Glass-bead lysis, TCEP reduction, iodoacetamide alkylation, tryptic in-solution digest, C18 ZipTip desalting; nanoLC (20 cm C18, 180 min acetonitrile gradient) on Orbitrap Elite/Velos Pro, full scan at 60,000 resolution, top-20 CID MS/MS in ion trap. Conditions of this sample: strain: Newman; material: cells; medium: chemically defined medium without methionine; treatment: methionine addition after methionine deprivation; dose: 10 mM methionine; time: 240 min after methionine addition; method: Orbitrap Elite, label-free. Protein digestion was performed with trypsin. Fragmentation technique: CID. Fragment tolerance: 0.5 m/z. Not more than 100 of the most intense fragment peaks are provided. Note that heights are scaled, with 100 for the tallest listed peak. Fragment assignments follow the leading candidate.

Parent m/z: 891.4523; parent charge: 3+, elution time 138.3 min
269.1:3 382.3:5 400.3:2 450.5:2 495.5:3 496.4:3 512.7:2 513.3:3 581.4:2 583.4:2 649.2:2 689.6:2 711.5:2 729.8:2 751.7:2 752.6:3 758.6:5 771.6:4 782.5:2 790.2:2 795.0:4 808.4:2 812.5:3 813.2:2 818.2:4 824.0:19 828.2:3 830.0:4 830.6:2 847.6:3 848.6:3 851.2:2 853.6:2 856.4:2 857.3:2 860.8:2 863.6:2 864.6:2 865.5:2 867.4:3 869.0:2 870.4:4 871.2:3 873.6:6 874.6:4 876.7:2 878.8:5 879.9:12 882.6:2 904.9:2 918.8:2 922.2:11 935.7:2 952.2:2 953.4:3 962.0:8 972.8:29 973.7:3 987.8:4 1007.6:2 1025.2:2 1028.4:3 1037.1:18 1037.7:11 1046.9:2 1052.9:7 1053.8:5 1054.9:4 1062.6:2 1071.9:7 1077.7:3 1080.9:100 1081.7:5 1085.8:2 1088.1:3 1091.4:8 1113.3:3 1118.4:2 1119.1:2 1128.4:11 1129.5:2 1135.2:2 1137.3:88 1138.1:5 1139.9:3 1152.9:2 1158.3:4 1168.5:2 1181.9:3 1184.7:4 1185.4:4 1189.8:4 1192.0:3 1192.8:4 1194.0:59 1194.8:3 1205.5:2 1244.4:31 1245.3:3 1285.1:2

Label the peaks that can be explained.
y12 2+ 771.6
y15 2+ +STI 922.2
y16 2+ +T 972.8
y17 2+ +E 1037.1
y18 2+ +S 1080.9
y19 2+ +L 1137.3
y20 2+ +L 1194.0
y21 2+ +T 1244.4
b4 400.3
b5 +L 513.3
y21-H2O 3+ 824.0
b3-H2O 269.1
b4-H2O 382.3
y19-H2O 2+ or y19-NH3 2+ 1128.4

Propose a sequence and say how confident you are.
NATLLSETSTIYELITNREDNFK (99%)

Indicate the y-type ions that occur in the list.
y12, y15, y16, y17, y18, y19, y20 and y21.